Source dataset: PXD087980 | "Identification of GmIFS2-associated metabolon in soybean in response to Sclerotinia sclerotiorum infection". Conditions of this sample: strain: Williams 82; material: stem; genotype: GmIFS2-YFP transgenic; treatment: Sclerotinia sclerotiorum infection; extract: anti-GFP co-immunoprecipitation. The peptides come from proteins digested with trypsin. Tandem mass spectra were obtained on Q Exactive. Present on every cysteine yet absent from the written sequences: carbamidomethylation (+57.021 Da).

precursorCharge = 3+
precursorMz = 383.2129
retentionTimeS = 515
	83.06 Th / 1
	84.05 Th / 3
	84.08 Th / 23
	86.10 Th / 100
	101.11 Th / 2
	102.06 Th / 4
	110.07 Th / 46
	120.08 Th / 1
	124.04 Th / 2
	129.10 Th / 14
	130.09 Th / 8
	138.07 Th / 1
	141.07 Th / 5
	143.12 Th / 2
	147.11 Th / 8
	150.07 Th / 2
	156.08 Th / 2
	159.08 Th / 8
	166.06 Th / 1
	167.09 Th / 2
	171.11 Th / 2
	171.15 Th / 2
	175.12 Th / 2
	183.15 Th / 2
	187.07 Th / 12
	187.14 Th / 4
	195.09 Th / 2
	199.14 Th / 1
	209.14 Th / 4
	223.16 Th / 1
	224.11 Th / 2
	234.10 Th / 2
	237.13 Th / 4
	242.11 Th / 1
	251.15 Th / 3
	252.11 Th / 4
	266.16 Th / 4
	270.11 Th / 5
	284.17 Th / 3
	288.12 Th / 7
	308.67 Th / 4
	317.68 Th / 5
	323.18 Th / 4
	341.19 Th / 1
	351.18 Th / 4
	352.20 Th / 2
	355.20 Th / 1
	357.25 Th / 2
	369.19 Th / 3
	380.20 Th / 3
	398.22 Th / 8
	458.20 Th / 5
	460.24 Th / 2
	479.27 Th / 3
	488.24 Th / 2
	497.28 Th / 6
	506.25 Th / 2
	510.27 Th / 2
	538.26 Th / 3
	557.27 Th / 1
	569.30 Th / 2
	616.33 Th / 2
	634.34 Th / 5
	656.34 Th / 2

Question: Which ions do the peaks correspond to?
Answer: {"147.11": "y1 +K", "284.17": "y2 +H", "341.19": "y3 +G", "398.22": "y4 +G", "497.28": "y5 +V", "634.34": "y6 +H", "317.68": "y6++", "171.11": "b2 +IG", "129.10": "y1-H2O", "130.09": "y1-NH3", "266.16": "y2-H2O", "323.18": "y3-H2O", "380.20": "y4-H2O", "143.12": "a2", "159.08": "internal GE-CO", "167.09": "internal GH-CO", "187.07": "internal GE", "195.09": "internal GH", "209.14": "internal HV-CO", "223.16": "internal LH-CO", "237.13": "internal HV", "251.15": "internal LH", "252.11": "internal GGH", "270.11": "internal GET-H2O", "288.12": "internal GET", "351.18": "internal HVGG", "352.20": "internal TLH", "84.05": "imm. E-H2O", "84.08": "imm. K-NH3", "86.10": "imm. L/I", "101.11": "imm. K", "102.06": "imm. E", "110.07": "imm. H"}

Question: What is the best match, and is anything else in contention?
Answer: IGETLHVGGHK - very high, 99%
Probably mixed in: RGEDVVHPLK/3 at m/z 383.88, with y3 357.25, b4 458.20, b5 557.27, b6 656.34